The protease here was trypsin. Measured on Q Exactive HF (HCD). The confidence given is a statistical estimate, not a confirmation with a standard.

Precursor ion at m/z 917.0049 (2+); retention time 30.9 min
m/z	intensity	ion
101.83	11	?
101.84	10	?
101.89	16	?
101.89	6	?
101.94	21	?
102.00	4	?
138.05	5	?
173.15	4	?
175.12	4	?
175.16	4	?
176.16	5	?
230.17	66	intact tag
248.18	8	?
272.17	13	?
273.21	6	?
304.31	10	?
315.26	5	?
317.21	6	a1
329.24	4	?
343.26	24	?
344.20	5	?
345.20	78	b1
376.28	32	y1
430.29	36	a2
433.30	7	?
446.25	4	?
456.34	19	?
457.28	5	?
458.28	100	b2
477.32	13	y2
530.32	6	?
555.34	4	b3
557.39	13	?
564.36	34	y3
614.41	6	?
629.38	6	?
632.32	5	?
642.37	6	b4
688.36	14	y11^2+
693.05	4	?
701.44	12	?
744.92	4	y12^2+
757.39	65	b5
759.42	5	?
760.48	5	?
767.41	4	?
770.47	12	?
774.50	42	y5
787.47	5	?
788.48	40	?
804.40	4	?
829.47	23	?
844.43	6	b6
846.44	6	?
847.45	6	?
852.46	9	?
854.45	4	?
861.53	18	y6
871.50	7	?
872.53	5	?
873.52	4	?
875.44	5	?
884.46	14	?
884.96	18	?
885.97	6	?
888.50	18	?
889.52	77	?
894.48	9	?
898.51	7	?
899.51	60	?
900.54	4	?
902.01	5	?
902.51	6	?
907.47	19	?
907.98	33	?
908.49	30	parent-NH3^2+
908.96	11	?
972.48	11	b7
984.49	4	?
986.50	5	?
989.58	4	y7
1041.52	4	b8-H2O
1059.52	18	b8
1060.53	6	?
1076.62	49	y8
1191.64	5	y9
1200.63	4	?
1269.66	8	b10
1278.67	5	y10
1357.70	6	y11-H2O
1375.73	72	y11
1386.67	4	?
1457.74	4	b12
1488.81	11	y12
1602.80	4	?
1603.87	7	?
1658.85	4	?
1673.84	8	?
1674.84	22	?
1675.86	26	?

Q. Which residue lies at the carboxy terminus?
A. Lysine, written K.

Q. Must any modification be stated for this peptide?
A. Yes. To report: a TMT 6/10/11-plex tag on the N-terminus and a TMT 6/10/11-plex tag on K13.

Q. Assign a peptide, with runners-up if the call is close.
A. {"[+229.1629]-DIPSDSQSPISTK[+229.1629]": "confident"}

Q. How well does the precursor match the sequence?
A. The m/z calculates to 917.0039, so the error is +1.1 ppm.

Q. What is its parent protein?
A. Myb-binding protein 1A (Mybbp1a, O35821), residues 1159 to 1171.

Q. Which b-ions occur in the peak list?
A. b1, b2, b3, b4, b5, b6, b7, b8, b10 and b12.